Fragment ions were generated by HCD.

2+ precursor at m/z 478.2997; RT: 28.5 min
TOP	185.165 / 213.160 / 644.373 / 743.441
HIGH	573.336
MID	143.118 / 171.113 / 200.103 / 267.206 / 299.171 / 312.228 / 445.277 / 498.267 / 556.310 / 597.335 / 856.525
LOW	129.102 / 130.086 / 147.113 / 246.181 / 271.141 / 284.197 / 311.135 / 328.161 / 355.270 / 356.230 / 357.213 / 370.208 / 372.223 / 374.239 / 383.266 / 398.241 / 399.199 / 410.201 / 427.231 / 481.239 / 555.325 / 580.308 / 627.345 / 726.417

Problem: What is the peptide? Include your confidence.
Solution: VLVAQAQVK, confident, 99%

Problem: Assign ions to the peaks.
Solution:
| m/z | ion |
|---|---|
| 743.44 | y7 |
| 185.17 | a2 |
| 213.16 | b2 |
| 644.37 | y6 |
| 573.34 | y5 |
| 445.28 | y4 |
| 312.23 | b3 |
| 856.53 | y8 |
| 556.31 | y5-NH3 |
| 171.11 | internal VA |
| 200.10 | internal AQ |
| 299.17 | internal VAQ |
| 143.12 | internal VA-CO |
| 374.24 | y3 |
| 147.11 | y1 |
| 246.18 | y2 |
| 370.21 | internal VAQA |
| 357.21 | y3-NH3 |
| 356.23 | y3-H2O |
| 129.10 | y1-H2O |
| 399.20 | internal AQAQ |
| 130.09 | y1-NH3 |
| 284.20 | internal LVA |
| 726.42 | y7-NH3 |
| 627.35 | y6-NH3 |
| 383.27 | b4 |
| 328.16 | internal QAQ |
| 372.22 | y7^2 |
| 427.23 | internal QAQV |
| 355.27 | a4 |
| 271.14 | internal AQA |

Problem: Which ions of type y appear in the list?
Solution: y1, y2, y3, y4, y5, y6, y7 and y8.